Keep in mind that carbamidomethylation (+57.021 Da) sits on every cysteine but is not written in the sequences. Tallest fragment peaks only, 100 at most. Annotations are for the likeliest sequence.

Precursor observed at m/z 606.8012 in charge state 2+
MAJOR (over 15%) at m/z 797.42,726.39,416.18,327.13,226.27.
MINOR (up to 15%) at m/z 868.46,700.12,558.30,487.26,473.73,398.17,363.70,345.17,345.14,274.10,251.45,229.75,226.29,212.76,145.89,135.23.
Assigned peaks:
ion	m/z
y5	487.26
y6	558.30
y8	726.39
y8++	363.70
y9	797.42
y10	868.46
b3	274.10
b4	345.14
b5	416.18
b4-H2O	327.13
b5-H2O	398.17
First choice: DASAAAPAAPSGGR(me) - speculative, 35%
Precursor neutral mass: 1211.588 Da

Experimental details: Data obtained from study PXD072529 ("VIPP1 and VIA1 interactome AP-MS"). Organisms in this study: Synechocystis sp. PCC 6803 and Chlamydomonas reinhardtii. Proteins were digested with trypsin. The fragments were produced by HCD.